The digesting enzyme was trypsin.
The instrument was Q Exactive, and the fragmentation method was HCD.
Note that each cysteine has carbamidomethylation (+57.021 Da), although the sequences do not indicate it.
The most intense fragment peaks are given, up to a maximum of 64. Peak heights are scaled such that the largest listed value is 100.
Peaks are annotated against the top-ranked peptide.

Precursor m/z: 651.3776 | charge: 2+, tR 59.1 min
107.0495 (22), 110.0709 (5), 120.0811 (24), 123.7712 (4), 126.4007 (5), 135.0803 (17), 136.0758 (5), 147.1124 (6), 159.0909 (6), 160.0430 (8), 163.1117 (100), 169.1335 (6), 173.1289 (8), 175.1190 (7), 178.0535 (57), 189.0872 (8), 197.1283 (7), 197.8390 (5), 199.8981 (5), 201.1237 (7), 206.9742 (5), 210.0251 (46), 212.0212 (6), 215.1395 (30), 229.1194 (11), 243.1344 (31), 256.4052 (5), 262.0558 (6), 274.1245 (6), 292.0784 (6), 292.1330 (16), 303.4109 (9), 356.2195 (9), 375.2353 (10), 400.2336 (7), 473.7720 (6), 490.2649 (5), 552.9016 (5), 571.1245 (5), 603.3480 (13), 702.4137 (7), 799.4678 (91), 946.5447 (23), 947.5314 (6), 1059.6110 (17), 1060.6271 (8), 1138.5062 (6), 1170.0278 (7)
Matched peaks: 120.08 = imm(F), 175.12 = y1, 215.14 = a2, 243.13 = b2, 356.22 = b3, 375.24 = y3, 400.23 = y7++, 473.77 = y8++, 490.26 = y4, 603.35 = y5, 702.41 = y6, 799.47 = y7, 946.54 = y8, 1059.61 = y9
Suggested sequence: EILFPVLDVTR
Conf.: confident, 99%
Mods: none
Error: +1.2 ppm
Bond coverage: 8 of 10
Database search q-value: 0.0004